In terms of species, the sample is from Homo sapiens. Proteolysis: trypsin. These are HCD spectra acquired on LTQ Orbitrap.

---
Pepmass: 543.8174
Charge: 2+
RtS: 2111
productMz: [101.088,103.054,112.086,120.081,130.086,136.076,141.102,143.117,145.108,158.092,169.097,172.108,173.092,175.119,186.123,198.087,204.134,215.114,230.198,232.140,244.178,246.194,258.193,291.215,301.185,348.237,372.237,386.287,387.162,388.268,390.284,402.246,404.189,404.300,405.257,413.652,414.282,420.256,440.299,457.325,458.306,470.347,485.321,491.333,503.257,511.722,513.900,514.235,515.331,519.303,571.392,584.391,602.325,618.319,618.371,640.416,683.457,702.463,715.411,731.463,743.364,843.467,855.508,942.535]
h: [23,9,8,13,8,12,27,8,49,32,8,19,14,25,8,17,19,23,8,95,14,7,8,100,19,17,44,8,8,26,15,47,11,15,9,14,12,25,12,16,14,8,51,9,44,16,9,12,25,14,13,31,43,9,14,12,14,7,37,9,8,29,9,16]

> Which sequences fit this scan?
(itraq4)-VQLVVGDGR, 0.90

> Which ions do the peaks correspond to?
imm(R-NH3) = 112.09; whole tag = 145.11; y1-NH3 = 158.09; y1 = 175.12; y2-NH3 = 215.11; y2 = 232.14; b1 = 244.18; b2 = 372.24; y4-NH3 = 387.16; y4 = 404.19; a3 = 457.33; b3 = 485.32; y5 = 503.26; b4 = 584.39; y6 = 602.33; b5 = 683.46; y7 = 715.41; y8 = 843.47; b7 = 855.51

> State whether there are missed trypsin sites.
Zero.